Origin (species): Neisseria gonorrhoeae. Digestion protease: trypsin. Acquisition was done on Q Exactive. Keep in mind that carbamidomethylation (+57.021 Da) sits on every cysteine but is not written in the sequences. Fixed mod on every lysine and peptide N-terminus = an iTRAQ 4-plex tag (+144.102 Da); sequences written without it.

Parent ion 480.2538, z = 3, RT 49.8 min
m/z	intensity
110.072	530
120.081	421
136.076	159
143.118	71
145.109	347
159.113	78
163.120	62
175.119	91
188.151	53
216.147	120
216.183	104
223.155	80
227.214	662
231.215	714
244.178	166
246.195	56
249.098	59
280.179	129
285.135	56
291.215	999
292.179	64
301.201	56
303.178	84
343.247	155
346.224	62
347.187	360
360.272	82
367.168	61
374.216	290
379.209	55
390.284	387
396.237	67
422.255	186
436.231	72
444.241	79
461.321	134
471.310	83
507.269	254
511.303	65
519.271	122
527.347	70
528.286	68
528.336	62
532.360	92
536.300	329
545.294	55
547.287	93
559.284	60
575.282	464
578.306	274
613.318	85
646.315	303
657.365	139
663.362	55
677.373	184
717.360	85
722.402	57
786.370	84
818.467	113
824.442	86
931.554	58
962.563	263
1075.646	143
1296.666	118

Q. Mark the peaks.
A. 145.109 is intact tag | 188.151 is a1 | 216.147 is b1 | 291.215 is y1 | 347.187 is b2 | 422.255 is y2 | 444.241 is b3 | 519.271 is y3-NH3 | 536.300 is y3 | 547.287 is a4 | 575.282 is b4 | 646.315 is b5 | 717.360 is b6 | 722.402 is y5 | 786.370 is b7-H2O

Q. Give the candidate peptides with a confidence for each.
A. AMPMAASVNMK
Match confidence: 0.99
Apparently also in the isolation window: FSQAVFHSAHEAAVK, charge 4, m/z 480.01; its peaks: 379.209 is b2 | 390.284 is y2 | 461.321 is y3 | 507.269 is b3 | 532.360 is y4 | 578.306 is b4 | 677.373 is b5 | 824.442 is b6